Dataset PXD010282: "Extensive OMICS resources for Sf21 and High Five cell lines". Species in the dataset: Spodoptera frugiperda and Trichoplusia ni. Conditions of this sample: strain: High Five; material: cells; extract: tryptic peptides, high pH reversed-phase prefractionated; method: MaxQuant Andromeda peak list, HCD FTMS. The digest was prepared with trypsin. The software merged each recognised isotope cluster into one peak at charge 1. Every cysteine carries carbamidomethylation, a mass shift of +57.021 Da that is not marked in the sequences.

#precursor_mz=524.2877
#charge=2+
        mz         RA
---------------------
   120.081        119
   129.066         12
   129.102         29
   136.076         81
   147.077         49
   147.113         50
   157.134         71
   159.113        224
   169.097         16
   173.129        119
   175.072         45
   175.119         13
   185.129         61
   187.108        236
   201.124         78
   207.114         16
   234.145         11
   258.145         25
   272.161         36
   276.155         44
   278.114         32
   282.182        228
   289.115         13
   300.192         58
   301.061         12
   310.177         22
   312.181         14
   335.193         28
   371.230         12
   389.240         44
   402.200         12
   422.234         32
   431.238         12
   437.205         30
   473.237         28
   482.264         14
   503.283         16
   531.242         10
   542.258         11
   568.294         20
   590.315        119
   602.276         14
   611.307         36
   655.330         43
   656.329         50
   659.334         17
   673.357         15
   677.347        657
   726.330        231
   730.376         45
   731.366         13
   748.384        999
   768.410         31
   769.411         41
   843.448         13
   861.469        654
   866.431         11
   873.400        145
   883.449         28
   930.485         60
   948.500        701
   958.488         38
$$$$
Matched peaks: {"y1+ +K": 147.113, "y2+ +E": 276.155, "y3+ +L": 389.240, "y4+ +N": 503.283, "y5+ +S": 590.315, "y6+ +S": 677.347, "y7+ +A": 748.384, "y8+ +L": 861.469, "y8++": 431.238, "y9+ +S": 948.500, "b2+ +VS": 187.108, "b3+ +L": 300.192, "b4+ +A": 371.230, "b7+ +SSN": 659.334, "y1-H2O+": 129.102, "y2-H2O+": 258.145, "y7-H2O+": 730.376, "y8-H2O++": 422.234, "y9-H2O+": 930.485, "b2-H2O+": 169.097, "b3-H2O+": 282.182, "b9-H2O+": 883.449, "a2+": 159.113, "int(SS-CO)": 147.077, "int(LA-CO)": 157.134, "int(SL-CO)": 173.129, "int(SS)": 175.072, "int(LA)": 185.129, "int(SL)": 201.124, "int(SLA)": 272.161, "int(SSN)": 289.115, "int(SSNL)": 402.200}
Top hit: VSLASSNLEK
Conf.: firm
Modifications: none
Elemental formula: C44H78N12O17
Theoretical neutral mass: 1046.5608 Da
Error: +0.1 ppm
Intensity explained: 81%
Cleavages seen: 9 of 9
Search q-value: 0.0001
Measured neutral mass: 1046.561 Da
Order taken from the database: none